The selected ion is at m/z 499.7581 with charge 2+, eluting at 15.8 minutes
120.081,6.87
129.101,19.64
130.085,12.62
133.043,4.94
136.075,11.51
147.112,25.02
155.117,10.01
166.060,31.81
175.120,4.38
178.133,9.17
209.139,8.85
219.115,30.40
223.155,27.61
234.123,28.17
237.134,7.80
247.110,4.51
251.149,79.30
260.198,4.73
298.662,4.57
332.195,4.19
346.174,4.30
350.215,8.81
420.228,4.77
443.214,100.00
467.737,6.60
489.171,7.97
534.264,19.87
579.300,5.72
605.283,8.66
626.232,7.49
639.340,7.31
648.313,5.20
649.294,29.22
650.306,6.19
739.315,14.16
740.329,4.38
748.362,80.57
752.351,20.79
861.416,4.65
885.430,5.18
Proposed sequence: LHVDNC(cam)IK - confident, 99%
Chemical formula: C42H71N13O13S
Calculated mass: 997.5015 Da
Error: +0.1 ppm
Explained intensity: 67%
Bonds covered: 7 of 7
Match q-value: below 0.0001
Source protein: ANK_REP_REGION domain-containing protein (CELE_F22G12.4, O45398)
Neutral mass: 997.502 Da
Ion assignments:
147.112 y(1)
260.198 y(2)
420.228 y(3)
534.264 y(4)
649.294 y(5)
748.362 y(6)
885.430 y(7)
443.214 y(7)++
251.149 b(2)
350.215 b(3)
739.315 b(6)
129.101 y(1)-H2O
130.085 y(1)-NH3
223.155 a(2)
209.139 int. HV-CO
237.134 int. HV
489.171 int. VDNC(cam)
133.043 C(cam) immonium

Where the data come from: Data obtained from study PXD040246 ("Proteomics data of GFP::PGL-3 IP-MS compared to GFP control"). Biological source: Caenorhabditis elegans. Enzyme used for proteolysis: trypsin. Tandem mass spectra were obtained on Orbitrap Exploris 480 by means of HCD fragmentation.